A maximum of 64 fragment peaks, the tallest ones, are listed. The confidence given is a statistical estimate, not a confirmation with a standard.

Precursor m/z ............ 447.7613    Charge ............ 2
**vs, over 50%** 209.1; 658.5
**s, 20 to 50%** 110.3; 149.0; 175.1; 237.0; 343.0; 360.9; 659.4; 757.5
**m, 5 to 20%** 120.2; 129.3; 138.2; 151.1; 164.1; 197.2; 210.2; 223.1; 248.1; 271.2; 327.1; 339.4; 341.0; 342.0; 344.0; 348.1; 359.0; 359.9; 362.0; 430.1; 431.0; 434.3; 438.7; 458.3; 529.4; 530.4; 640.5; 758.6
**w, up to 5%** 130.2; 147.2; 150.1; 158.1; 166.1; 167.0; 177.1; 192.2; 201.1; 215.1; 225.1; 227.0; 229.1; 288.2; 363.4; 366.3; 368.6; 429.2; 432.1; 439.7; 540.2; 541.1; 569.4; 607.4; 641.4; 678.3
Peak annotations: y6 = 658.5, a2 = 209.1, b2 = 237.0, b7²⁺ = 360.9, y7 = 757.5, y1 = 175.1, y6+i = 659.4, y5 = 529.4, y7+i = 758.6, y6-H2O = 640.5, b3-H2O = 348.1, y4 = 458.3, y2-NH3 = 271.2, y5+i = 530.4, y2 = 288.2, y1-NH3 = 158.1, b3 = 366.3, b6 = 607.4
Best match: HVEAGLLR
Confidence in the match: high, 99%
PTMs: none | Theoretical neutral mass: 893.5083 Da | Precursor error: -0.3 ppm | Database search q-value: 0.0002 | Order taken from the database: G5-L6

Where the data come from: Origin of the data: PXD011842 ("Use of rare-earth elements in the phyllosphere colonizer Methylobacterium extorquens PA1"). The sample was obtained from Methylorubrum extorquens PA1. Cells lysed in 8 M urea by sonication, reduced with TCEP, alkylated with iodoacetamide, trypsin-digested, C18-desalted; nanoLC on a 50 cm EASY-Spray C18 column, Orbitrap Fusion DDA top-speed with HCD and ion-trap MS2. Experimental condition: strain: PA1; material: bacterial cells; setting: in planta (Arabidopsis thaliana phyllosphere). Protein cleavage by trypsin. Instrument: Orbitrap Fusion; fragmentation: HCD. Fragments were measured at unit resolution, so match them within 0.5 m/z.